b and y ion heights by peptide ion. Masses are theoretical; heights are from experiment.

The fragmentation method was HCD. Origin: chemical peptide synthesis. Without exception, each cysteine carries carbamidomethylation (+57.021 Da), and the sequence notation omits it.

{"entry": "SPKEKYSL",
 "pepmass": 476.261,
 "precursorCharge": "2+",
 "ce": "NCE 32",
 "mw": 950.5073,
 "mz": [432.745,219.134,767.430,639.335,367.198,410.714,384.219,185.092,132.102,733.388,442.230,510.292,570.325,313.187,382.197,820.420,864.483,285.666],
 "ab": [999,524,490,329,325,286,278,270,257,245,172,126,126,101,69,62,52,16],
 "ann": ["y7++","y2+","y6+","y5+","b6++","b7++","y6++","b2+","y1+","b6+","b4+","y4+","b5+","b3+","y3+","b7+","y7+","b5++"]}

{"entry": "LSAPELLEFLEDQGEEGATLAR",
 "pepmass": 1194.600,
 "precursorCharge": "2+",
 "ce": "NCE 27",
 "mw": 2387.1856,
 "mz": [1059.023,1275.581,1535.734,1388.665,1664.776,1146.539,903.453,1031.512,588.346,611.340,1094.542,460.288,1777.860,717.389,853.467,1000.535,246.156,724.424,498.256,359.240,175.119,846.432,1113.619,531.325,1357.689,1485.747,1242.662,1890.944,945.976,1800.854,1542.769,272.160,1671.811,369.213,201.123],
 "ab": [999,807,627,609,516,515,434,294,262,244,211,205,204,198,191,168,160,152,151,138,121,102,80,64,53,52,48,48,35,19,17,17,15,14,12],
 "ann": ["y19++","y12+","y14+","y13+","y15+","y11+","y9+","y10+","y6+","b6+","y20++","y4+","y16+","y7+","b8+","b9+","y2+","b7+","b5+","y3+","y1+","y8+","b10+","y5+","b12+","b13+","b11+","y17+","y17++","b16+","b14+","b3+","b15+","b4+","b2+"]}

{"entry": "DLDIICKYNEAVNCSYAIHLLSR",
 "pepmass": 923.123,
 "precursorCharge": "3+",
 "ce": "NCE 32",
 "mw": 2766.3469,
 "mz": [344.145,625.378,1333.668,229.118,809.499,1059.595,457.229,972.562,1219.625,1099.528,738.462,488.319,313.193,632.798,375.235,610.316,570.313,175.119],
 "ab": [999,613,565,436,422,408,385,322,293,288,231,213,179,161,153,151,140,125],
 "ann": ["b3+","y5+","y11+","b2+","y7+","y9+","b4+","y8+","y10+","y18++","y6+","y4+","y5++","b10++","y3+","y10++","b5+","y1+"]}